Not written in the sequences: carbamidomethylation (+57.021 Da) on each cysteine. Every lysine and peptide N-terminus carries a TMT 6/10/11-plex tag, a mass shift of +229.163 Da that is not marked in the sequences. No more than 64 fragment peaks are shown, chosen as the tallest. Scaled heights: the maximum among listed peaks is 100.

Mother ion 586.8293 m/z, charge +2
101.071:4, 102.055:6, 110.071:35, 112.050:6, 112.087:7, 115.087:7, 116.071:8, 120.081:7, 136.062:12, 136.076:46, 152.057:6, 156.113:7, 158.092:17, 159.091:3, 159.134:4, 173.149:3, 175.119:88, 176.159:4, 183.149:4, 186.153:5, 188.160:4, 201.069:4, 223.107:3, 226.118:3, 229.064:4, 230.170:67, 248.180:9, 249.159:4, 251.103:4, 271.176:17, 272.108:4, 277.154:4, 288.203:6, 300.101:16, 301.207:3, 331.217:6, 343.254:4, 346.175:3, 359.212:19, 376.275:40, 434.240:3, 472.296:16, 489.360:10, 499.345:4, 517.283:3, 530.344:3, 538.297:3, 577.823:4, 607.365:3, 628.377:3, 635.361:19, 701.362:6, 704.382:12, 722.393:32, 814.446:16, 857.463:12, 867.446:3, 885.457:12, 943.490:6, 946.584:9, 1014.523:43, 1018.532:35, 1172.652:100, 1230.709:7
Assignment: ELYSYLR
Probability correct: 0.98
Elemental formula: C52[13C]4H86N11[15N]O15
Share of listed intensity explained: 60%
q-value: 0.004
From protein: Cornulin (CRNN, Q9UBG3)
Taxon: Homo sapiens
Observed mass: 1171.644 Da
Marked peaks: imm(E) = 102.055, imm(R-17) = 112.087, imm(Y) = 136.076, y1-17 = 158.092, y1 = 175.119, tag ion = 230.170, y2-17 = 271.176, y2 = 288.203, a1 = 331.217, b1 = 359.212, y3-17 = 434.240, b2 = 472.296, y4 = 538.297, precursor-18^2 = 577.823, a3 = 607.365, b3 = 635.361, y5 = 701.362, b4-18 = 704.382, b4 = 722.393, y6 = 814.446, a5 = 857.463, b5-18 = 867.446, b5 = 885.457, precursor = 1172.652

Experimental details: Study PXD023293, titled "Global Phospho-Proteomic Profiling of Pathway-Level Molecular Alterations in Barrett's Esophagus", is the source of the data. Taxon: Homo sapiens. Experimental condition: material: esophageal biopsy; multiplexed: Barrett's esophagus, paired adjacent normal and non-Barrett's control biopsies. Protein digestion was performed with trypsin. Spectrometer: Q Exactive HF-X. Peaks come from MaxQuant's processed lists, in which most multiply charged fragments are given as 1+.